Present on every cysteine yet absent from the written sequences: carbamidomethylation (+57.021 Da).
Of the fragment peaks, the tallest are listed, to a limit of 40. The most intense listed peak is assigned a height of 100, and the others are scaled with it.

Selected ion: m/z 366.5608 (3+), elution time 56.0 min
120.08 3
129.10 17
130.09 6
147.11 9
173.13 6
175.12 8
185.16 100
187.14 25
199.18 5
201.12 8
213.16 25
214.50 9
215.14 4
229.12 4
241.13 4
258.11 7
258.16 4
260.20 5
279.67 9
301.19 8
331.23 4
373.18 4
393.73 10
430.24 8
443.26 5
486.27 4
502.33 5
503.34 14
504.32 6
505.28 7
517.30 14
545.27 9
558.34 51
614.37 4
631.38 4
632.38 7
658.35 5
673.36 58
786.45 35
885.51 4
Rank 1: VIVLDTRPGK
P(correct): 0.99
PTMs: none
Molecular formula: C49H88N14O14
Calculated monoisotopic mass: 1096.6604 Da
Precursor error: +0.1 ppm
Observed mass: 1096.661 Da
Stretches of unproven order: V1-I2, T6-R7, P8-G9
Explained peaks:
120.08 3 ?
129.10 17 y1-H2O
130.09 6 y1-NH3
147.11 9 y1
173.13 6 ?
175.12 8 ?
185.16 100 a2
187.14 25 ?
199.18 5 ?
201.12 8 int. LD-CO
213.16 25 b2
214.50 9 ?
215.14 4 ?
229.12 4 int. LD
241.13 4 ?
258.11 7 ?
258.16 4 int. TR
260.20 5 ?
279.67 9 y5++
301.19 8 y3
331.23 4 ?
373.18 4 int. DTR
393.73 10 y7++
430.24 8 ?
443.26 5 y8++
486.27 4 int. LDTR
502.33 5 ?
503.34 14 ?
504.32 6 ?
505.28 7 ?
517.30 14 ?
545.27 9 ?
558.34 51 y5
614.37 4 ?
631.38 4 ?
632.38 7 ?
658.35 5 ?
673.36 58 y6
786.45 35 y7
885.51 4 y8

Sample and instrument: Recorded for this sample: organism: microbial mat metagenome (Epsilon- and Gammaproteobacteria); material: filamentous microbial biofilm; setting: shallow-water marine gas vent, about 3 m depth; extract: total protein, Laemmli buffer and urea, in-gel trypsin digest; method: label-free nanoLC-MS/MS, C18, Q Exactive HF, data-dependent acquisition. Enzyme used for proteolysis: trypsin.